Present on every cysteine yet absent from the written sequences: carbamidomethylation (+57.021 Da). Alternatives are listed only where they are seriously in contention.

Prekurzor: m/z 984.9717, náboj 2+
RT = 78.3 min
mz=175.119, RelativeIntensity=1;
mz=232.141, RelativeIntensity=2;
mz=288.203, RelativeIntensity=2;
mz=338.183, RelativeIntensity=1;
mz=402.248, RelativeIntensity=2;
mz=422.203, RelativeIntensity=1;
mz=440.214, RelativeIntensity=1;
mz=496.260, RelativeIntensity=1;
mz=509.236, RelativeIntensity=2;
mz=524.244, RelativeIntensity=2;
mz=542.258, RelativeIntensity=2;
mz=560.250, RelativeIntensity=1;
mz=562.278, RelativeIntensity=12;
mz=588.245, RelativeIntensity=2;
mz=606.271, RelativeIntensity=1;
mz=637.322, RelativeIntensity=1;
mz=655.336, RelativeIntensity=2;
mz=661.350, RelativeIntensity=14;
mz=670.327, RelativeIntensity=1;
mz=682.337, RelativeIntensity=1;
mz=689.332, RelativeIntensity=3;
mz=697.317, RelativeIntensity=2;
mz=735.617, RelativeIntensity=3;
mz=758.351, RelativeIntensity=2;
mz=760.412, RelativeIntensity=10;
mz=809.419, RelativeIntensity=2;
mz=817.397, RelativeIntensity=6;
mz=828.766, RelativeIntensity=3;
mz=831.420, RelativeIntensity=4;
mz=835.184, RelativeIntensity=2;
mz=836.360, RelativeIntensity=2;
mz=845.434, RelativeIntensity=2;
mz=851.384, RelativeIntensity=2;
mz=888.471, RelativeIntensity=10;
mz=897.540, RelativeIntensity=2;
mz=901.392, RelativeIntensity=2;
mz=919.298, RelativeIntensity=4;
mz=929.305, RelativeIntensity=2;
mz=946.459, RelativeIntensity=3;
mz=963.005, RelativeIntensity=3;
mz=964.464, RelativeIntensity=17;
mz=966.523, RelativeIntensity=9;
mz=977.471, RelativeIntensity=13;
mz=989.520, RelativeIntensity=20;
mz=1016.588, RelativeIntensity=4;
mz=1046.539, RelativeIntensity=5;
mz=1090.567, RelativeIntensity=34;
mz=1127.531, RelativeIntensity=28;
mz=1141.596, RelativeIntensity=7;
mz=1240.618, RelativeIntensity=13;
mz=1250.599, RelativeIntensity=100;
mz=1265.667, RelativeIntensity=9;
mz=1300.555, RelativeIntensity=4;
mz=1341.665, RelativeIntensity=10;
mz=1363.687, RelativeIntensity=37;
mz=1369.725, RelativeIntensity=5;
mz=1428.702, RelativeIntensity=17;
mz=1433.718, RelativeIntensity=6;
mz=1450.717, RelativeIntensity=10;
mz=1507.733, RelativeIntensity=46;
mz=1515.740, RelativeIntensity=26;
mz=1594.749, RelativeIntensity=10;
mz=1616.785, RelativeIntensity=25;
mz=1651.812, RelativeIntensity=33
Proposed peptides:
- IGM(+15.99)GSGSICTTQVVCAVGR: firm
Explained intensity: 57%
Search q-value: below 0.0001
Taxon: Toxoplasma gondii
Neutral mass: 1967.929 Da
Order not shown by the fragments: I1-M3, A16-V17
Fragment matches:
ion	m/z
y1	175.119
y2	232.141
y4	402.248
b7-CH4SO	542.258
y5	562.278
b7-H2O	588.245
y6	661.350
y12++	682.337
y7	760.412
y16-H2O++	817.397
y8	888.471
y9	989.520
y10	1090.567
y11	1250.599
y12	1363.687
y13	1450.717
y14	1507.733
y15	1594.749
y16	1651.812

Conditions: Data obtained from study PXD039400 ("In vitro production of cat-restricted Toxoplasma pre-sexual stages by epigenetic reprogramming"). Organisms in this study: Homo sapiens and Toxoplasma gondii RH. Experimental condition: strain: RH AP2XII-1 mAID / AP2XI-2 mAID; material: infected human foreskin fibroblast cells; genotype: AP2XII-1 and AP2XI-2 conditional double knockdown (auxin-inducible degron); treatment: indole-3-acetic acid (AP2 depletion); time: 48 h; medium: DMEM with 10% fetal bovine serum. Protease: trypsin. Which instrument? Q Exactive HF.